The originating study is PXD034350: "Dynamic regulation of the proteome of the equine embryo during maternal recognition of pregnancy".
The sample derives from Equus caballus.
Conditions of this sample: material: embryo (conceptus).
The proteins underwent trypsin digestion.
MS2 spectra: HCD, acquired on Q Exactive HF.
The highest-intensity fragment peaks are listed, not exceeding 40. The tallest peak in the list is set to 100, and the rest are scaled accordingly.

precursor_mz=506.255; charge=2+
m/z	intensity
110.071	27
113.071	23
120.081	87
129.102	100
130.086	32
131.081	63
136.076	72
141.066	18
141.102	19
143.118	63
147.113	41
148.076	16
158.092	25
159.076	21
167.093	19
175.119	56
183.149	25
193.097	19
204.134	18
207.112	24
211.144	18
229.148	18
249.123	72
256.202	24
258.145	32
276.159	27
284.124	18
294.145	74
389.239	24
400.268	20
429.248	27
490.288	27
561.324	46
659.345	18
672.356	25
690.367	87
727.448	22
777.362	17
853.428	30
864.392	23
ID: [+57.0215]-TYEATLEK (confidence 85%)
PTMs: carbamidomethylation on the N-terminus
Intensity explained: 49%
Bonds covered: 7 of 7
Protein match: Albumin (ALB, P35747)
Location: 375-382
Fragment annotation:
129.10	y1-H2O
130.09	y1-NH3
131.08	a1
136.08	imm. Y
147.11	y1
159.08	b1
258.15	y2-H2O
276.16	y2
294.15	a2
389.24	y3
490.29	y4
561.32	y5
672.36	y6-H2O
690.37	y6
853.43	y7